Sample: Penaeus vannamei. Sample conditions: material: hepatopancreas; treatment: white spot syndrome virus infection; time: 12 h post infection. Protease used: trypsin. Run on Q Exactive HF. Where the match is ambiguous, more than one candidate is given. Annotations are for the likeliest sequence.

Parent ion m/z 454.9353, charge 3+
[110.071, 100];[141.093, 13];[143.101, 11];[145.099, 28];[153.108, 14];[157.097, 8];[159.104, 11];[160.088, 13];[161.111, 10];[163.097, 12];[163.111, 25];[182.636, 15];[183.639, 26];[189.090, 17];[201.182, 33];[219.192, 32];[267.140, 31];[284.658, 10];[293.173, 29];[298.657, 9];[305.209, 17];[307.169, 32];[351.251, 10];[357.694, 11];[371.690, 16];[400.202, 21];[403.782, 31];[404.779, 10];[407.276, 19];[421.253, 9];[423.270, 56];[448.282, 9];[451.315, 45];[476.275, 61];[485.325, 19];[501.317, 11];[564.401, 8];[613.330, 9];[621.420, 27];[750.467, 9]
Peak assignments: 110.071 Imm-H; 476.275 b2; 451.315 y1; 307.169 b3 2+; 621.420 y3; 400.202 b5 2+; 305.209 intact tag; 371.690 b4 2+; 448.282 a2; 298.657 b3-NH3 2+; 750.467 y4; 613.330 b3; 564.401 y2
Suggested sequence: [iTRAQ8plex]-GNHEGLK[iTRAQ8plex] (confidence 99%)
Modified residues: an iTRAQ 8-plex tag on the N-terminus and an iTRAQ 8-plex tag on K7 | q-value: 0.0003 | From protein: Hemocyanin (C7M84_018725, A0A3R7P7W3) | Protein positions: 586-592 | Order not shown by the fragments: G1-N2